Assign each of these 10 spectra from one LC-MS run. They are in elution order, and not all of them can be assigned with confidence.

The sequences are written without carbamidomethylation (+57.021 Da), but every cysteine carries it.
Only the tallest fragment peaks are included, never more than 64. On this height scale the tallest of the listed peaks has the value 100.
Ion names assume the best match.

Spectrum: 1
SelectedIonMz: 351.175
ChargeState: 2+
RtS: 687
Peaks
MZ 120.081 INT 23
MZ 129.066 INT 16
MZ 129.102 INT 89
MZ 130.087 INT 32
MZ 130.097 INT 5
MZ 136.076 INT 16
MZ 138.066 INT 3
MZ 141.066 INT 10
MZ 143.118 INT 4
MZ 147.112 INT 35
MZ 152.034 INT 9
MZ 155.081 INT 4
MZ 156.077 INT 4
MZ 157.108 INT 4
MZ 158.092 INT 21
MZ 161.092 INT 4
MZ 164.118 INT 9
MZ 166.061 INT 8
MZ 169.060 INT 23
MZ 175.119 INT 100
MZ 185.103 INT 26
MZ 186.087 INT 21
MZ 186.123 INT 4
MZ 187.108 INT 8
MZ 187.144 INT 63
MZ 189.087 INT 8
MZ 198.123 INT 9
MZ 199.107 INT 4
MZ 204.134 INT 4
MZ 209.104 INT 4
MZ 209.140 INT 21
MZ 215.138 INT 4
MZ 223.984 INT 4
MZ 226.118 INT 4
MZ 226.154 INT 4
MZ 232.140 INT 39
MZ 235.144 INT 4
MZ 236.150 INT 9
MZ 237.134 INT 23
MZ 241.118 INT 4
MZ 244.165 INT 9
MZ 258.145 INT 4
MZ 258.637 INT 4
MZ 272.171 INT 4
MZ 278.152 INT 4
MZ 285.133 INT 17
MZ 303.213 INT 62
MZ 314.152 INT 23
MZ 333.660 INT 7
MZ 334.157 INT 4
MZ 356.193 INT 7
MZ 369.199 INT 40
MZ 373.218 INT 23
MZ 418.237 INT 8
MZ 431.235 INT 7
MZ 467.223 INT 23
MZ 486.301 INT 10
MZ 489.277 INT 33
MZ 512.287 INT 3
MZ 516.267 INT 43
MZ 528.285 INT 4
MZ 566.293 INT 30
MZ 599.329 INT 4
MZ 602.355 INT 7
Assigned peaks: -
First choice: no peptide assigned

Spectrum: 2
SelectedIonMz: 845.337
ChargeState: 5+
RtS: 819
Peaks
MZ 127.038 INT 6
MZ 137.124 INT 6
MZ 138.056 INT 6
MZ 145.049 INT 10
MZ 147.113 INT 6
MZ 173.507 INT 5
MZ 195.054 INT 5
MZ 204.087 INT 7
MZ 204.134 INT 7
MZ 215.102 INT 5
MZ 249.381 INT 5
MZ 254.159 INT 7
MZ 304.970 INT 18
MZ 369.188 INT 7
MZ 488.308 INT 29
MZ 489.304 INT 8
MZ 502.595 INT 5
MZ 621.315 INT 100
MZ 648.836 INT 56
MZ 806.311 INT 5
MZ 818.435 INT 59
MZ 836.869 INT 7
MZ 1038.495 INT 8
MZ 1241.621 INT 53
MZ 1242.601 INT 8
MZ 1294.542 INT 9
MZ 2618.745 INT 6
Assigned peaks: -
First choice: unidentified

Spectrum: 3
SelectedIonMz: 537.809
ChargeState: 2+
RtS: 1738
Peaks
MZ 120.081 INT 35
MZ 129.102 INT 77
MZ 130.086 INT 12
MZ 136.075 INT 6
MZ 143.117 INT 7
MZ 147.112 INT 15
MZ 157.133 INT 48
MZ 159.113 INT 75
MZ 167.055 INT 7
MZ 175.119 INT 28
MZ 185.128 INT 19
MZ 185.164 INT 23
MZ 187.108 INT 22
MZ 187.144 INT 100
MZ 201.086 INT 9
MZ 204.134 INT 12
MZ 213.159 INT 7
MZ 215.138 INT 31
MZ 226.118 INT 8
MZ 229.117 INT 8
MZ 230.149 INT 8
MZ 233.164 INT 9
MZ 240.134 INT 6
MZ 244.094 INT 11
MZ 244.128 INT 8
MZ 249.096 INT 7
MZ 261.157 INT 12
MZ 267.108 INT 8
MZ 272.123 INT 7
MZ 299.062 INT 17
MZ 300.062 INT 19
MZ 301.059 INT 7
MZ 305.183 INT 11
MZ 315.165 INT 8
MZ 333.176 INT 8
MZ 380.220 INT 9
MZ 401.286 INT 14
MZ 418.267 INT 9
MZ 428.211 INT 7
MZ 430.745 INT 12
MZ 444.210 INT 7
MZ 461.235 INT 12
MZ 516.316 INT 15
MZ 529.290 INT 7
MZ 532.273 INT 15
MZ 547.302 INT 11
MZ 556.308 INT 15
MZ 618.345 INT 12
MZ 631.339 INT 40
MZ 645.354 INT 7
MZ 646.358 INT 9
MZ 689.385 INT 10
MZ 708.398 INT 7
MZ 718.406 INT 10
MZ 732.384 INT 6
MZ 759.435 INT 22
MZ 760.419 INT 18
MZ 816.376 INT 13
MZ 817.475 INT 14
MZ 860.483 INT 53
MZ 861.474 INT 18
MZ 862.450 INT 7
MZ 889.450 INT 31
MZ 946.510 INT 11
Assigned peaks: 175.119: y1, 187.144: a2, 215.138: b2, 380.220: y6 2+, 401.286: y3, 430.745: y7 2+, 516.316: y4, 631.339: y5, 759.435: y6, 860.483: y7
First choice: TLTKDDIIR (highly likely)
Looks chimeric with: ALDQLAQEGK (2+, m/z 536.78): 147.112: y1, 185.128: b2, 204.134: y2, 333.176: y3, 428.211: b4, 461.235: y4, 532.273: y5, 645.354: y6

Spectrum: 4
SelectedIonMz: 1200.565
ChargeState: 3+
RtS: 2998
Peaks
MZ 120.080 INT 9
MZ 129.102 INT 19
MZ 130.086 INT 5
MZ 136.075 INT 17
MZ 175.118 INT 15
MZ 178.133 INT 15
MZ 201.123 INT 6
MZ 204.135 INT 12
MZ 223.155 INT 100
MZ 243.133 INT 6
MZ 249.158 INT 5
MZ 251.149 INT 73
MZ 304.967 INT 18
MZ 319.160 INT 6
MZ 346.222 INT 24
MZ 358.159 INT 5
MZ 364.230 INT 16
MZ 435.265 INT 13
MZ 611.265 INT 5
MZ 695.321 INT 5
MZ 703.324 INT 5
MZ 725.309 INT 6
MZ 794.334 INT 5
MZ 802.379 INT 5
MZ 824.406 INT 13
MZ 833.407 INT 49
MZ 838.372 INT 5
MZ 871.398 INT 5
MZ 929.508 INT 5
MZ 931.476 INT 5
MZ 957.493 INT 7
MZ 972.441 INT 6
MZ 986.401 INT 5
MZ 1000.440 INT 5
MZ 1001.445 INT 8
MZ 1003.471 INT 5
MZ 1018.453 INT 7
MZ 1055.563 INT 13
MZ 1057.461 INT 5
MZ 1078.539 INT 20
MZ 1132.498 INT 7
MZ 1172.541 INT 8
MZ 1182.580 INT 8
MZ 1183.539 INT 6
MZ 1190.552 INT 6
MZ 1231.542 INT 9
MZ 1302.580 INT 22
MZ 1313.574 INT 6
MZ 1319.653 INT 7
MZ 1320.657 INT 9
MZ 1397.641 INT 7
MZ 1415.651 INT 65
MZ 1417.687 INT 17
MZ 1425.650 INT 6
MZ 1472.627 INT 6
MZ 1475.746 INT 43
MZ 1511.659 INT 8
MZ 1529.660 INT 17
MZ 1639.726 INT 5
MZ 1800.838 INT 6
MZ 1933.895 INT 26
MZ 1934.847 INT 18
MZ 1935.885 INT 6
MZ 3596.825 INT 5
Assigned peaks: -
First choice: no peptide assigned

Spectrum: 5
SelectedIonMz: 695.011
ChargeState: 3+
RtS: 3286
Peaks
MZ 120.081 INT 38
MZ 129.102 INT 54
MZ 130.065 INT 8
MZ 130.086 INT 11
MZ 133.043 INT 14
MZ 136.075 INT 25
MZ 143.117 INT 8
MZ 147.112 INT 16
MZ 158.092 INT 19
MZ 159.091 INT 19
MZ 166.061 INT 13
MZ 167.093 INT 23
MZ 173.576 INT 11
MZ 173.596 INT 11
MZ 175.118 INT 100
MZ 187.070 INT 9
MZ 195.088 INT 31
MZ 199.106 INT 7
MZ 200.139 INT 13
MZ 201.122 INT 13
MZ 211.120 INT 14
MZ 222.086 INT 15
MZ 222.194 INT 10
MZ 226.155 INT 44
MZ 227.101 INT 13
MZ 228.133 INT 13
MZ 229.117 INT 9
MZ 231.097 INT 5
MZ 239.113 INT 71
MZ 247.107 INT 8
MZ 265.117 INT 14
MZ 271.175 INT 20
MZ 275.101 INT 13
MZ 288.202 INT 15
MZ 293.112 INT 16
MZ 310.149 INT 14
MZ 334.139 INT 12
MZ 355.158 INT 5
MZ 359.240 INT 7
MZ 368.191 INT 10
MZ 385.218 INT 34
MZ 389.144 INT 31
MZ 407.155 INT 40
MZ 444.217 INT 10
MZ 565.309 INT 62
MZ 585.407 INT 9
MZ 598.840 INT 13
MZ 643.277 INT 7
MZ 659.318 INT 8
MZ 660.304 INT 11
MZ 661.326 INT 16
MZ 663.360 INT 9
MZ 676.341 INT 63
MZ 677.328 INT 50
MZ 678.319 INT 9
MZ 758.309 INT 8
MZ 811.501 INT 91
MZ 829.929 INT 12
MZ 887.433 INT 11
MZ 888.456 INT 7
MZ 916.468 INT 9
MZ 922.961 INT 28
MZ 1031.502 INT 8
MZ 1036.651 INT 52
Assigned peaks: 158.092: y1-NH3, 159.091: imm W, 175.118: y1, 355.158: b3, 659.318: y6
First choice: QPENGGTWLTLARSPGNER (less likely)

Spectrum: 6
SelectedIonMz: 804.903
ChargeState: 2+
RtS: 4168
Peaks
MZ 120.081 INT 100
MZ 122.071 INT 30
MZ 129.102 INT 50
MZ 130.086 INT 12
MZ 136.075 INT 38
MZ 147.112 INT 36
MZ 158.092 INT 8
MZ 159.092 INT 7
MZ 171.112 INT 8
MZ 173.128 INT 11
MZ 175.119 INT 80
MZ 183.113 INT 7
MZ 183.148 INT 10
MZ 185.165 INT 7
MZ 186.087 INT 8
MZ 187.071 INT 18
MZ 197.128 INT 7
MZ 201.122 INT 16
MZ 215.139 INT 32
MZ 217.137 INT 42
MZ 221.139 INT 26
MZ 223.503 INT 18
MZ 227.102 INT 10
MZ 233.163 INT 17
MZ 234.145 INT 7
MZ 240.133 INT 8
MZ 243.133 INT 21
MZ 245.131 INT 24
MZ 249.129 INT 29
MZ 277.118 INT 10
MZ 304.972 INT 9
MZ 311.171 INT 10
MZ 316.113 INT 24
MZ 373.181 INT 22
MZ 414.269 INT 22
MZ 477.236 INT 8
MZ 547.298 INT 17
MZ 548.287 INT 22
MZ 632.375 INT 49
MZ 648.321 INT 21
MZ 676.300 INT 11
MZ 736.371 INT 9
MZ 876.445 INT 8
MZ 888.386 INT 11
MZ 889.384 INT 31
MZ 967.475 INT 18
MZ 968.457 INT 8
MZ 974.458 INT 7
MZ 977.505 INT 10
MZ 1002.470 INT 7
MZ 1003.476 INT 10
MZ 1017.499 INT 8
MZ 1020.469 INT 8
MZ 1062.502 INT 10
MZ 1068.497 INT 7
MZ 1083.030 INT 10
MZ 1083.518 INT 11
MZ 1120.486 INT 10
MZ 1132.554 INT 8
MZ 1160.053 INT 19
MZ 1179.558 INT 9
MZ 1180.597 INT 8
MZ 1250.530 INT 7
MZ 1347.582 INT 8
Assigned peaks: -
First choice: unassigned

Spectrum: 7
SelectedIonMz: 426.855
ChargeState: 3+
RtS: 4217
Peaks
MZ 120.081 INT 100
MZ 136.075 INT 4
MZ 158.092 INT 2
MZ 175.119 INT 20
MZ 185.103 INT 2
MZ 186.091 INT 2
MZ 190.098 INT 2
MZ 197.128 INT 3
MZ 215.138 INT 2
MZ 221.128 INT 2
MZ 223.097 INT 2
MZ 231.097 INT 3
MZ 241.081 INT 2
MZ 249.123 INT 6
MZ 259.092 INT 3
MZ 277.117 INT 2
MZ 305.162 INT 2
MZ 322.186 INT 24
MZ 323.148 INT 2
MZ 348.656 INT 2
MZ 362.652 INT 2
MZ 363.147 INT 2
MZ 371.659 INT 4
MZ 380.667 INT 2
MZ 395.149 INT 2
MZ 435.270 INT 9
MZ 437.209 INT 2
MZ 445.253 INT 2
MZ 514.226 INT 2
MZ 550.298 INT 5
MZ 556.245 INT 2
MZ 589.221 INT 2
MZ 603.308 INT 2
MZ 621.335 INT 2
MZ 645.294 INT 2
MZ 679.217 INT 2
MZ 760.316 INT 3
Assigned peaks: -
First choice: no reliable match

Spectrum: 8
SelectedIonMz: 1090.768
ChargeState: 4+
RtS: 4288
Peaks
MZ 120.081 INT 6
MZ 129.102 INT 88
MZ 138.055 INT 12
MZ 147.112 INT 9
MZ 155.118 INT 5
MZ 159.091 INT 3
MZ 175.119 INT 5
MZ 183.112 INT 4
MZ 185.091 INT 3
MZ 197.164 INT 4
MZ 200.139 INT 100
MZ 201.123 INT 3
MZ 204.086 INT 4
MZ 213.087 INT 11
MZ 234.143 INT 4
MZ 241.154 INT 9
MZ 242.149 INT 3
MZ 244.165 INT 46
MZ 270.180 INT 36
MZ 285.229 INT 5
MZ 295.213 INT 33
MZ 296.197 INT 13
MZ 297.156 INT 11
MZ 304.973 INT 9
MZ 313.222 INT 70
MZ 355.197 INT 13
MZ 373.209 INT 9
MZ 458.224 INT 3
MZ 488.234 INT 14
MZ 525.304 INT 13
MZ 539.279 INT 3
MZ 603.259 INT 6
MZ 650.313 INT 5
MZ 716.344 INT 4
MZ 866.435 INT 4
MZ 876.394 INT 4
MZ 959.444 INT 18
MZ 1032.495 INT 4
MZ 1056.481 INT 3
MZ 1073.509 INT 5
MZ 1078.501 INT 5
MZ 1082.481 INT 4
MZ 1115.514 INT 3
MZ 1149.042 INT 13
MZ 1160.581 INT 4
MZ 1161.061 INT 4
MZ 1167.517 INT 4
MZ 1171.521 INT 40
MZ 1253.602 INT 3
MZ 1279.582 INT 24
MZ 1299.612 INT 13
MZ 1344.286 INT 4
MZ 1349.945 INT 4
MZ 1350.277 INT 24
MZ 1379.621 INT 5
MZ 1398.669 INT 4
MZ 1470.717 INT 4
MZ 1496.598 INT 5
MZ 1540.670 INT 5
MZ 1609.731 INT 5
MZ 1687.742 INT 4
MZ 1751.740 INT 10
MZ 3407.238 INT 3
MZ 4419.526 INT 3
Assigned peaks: 129.102: y1-H2O, 147.112: y1, 159.091: imm W, 183.112: b2-NH3, 185.091: internal-PD-CO, 200.139: b2, 213.087: internal-PD, 242.149: internal-QI, 244.165: y2, 285.229: a3, 295.213: b3-H2O, 296.197: b3-NH3, 297.156: internal-PAQ, 313.222: b3, 355.197: y3-H2O, 373.209: y3, 488.234: y4, 525.304: b5, 539.279: internal-PAQIE, 603.259: y5, 650.313: y11 2+, 716.344: y6, 959.444: y8, 1149.042: y21 2+, 1171.521: y10, 1299.612: y11, 1349.945: y36 3+
First choice: AKIPDPTAVRPEDWDENEPAQIEDSSAVKPDGWLDDEPK (highly likely)

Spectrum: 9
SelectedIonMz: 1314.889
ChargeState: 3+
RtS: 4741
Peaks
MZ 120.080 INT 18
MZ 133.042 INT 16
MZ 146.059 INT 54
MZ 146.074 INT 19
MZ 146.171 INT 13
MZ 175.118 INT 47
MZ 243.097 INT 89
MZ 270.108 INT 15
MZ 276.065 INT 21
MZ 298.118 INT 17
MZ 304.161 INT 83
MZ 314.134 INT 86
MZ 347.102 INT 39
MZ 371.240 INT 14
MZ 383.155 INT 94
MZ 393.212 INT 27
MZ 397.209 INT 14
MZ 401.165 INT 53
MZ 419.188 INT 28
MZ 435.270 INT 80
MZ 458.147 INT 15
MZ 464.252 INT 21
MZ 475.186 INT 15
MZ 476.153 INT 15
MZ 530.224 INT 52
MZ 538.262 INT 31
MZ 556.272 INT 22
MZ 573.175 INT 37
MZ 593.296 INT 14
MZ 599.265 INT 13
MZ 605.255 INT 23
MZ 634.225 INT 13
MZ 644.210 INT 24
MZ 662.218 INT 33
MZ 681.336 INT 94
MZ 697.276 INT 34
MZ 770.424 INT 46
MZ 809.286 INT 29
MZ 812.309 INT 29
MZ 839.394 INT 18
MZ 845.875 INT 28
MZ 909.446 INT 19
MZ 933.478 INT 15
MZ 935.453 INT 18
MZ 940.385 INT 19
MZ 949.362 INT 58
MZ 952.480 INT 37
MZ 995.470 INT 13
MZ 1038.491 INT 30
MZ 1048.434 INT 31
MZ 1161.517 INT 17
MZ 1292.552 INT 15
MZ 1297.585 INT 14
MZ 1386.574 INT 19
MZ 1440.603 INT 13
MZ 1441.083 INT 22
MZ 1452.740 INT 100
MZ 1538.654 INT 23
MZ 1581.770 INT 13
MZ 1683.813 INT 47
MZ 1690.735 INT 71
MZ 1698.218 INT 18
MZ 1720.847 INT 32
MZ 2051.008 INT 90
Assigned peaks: -
First choice: no peptide assigned

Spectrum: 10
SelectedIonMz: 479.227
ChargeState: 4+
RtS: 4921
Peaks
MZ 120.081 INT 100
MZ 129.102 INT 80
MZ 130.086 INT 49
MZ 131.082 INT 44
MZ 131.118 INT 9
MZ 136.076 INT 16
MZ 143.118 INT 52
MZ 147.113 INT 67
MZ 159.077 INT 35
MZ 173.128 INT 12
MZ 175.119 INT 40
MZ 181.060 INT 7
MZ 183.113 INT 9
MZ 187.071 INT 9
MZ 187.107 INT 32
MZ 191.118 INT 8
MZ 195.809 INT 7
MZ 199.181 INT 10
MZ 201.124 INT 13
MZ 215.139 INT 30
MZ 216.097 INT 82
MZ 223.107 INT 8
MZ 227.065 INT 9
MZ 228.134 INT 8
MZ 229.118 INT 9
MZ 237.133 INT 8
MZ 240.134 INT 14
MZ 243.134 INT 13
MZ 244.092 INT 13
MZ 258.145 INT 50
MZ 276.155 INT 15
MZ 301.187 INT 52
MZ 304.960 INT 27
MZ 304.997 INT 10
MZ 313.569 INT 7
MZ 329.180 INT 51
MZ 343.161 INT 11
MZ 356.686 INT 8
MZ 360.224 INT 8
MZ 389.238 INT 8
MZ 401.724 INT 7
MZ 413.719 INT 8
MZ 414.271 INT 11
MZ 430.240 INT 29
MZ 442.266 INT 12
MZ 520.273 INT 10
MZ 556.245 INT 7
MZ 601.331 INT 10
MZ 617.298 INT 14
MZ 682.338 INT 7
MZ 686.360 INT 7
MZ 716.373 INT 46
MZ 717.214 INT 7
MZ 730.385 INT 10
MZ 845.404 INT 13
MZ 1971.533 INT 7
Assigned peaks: -
First choice: unknown

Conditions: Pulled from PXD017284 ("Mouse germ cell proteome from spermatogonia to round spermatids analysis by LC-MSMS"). In terms of species, the sample is from Mus musculus. Enzyme used for proteolysis: trypsin. How were the spectra acquired? On Q Exactive HF, using HCD.